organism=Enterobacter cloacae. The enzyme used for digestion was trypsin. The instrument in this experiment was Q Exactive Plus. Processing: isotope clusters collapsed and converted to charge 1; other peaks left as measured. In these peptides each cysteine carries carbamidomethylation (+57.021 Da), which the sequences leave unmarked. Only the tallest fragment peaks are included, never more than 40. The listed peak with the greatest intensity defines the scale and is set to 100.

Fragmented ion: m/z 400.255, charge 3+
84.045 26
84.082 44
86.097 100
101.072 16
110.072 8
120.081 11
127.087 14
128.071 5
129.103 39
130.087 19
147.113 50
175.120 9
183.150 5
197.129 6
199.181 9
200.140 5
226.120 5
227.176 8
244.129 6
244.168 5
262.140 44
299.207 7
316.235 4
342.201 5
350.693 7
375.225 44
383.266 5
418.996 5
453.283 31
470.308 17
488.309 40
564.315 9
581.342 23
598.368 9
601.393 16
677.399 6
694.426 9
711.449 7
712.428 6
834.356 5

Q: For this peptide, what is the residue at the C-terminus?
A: K, lysine.

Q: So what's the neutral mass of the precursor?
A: M = (m/z − 1.00728) × 3 = 1197.743 Da.

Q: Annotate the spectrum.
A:
y1 +K: 147.113
y2 +D: 262.140
y3 +L: 375.225
y4 +L: 488.309
y5 +L: 601.393
b2 +KA: 200.140
b3 +V: 299.207
b4 +K(carb): 470.308
b5 +Q: 598.368
b6 +L: 711.449
y1-H2O: 129.103
y1-NH3: 130.087
y2-H2O: 244.129
y6-NH3: 712.428
b4-NH3: 453.283
b5-NH3: 581.342
b6-NH3: 694.426
internal LL-CO: 199.181
internal LL: 227.176
internal LLD: 342.201
immonium Q-NH3: 84.045
immonium K-NH3: 84.082
immonium L/I: 86.097
immonium Q: 101.072

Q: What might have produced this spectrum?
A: KAVK(carb)QLLLDK, 90%